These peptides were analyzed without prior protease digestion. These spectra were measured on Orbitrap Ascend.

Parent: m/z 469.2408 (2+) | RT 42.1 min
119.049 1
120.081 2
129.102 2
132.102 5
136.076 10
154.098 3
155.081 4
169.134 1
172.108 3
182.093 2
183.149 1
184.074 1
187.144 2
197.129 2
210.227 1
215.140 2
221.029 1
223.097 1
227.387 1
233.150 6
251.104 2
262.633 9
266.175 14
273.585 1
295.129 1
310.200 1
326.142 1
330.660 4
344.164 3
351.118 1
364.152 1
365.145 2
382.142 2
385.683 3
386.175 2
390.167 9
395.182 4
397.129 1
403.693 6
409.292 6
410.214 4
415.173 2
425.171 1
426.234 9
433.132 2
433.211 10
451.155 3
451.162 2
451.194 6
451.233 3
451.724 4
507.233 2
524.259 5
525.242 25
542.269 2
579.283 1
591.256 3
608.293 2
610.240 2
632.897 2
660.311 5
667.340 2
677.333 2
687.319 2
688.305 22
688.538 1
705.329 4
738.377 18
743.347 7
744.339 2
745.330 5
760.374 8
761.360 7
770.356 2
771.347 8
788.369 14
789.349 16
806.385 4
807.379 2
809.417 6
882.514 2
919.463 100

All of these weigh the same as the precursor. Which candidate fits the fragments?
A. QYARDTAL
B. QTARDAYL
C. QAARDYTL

Candidate C: QAARDYTL. The counts of b and y ions that match are 4 for A, 4 for B and 9 for C.

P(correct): 99%
Peak identities:
ion	m/z
b5-NH3	525.24
b6-NH3	688.31
y6	738.38
b7-NH3	789.35
b7-H2O	788.37
Y immonium	136.08
b5-H2O++	262.63
b7++	403.69
y2	233.15
y7	809.42
y1	132.10
b5-H2O	524.26
b7	806.39
b4-NH3	410.21
b7-NH3++	395.18
b6	705.33
a2	172.11
b6-H2O++	344.16
y2-H2O	215.14
b5	542.27
y5	667.34
b6-H2O	687.32
a6	677.33
b2-H2O	182.09